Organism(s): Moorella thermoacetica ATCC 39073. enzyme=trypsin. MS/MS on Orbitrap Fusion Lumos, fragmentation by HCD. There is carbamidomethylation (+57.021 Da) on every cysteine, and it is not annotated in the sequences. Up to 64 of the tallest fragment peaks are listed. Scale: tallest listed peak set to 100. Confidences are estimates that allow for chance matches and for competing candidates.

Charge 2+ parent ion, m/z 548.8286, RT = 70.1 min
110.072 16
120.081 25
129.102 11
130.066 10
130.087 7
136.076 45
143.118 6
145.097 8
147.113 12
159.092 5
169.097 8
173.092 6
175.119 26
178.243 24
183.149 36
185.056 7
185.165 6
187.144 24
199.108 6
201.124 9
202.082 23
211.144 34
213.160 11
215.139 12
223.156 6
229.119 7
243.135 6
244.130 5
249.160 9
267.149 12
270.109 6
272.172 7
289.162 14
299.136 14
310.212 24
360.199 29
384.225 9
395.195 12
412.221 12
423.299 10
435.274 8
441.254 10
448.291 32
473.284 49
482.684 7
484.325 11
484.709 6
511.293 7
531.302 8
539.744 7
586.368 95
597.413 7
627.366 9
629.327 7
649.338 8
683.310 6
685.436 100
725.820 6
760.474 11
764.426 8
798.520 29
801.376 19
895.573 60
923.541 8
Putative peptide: SNPLVLIAGGR
Confidence: 99%
Formula: C48H85N15O14; Monoisotopic mass: 1095.6400 Da; Error: +2.4 ppm; Intensity explained: 59%; Bond coverage: 8 of 10; Measured neutral mass: 1095.643 Da; Order taken from the database: S1-N2
Identified fragments:
| m/z | ion |
|---|---|
| 175.119 | y1 |
| 183.149 | PL-28 internal |
| 185.056 | b2-17 |
| 185.165 | LV-28 internal |
| 202.082 | b2 |
| 211.144 | PL internal |
| 213.160 | LV internal |
| 289.162 | y3 |
| 299.136 | b3 |
| 310.212 | PLV internal |
| 360.199 | y4 |
| 384.225 | a4 |
| 395.195 | b4-17 |
| 412.221 | b4 |
| 423.299 | PLVL internal |
| 448.291 | y9^2+ |
| 473.284 | y5 |
| 511.293 | b5 |
| 586.368 | y6 |
| 685.436 | y7 |
| 798.520 | y8 |
| 895.573 | y9 |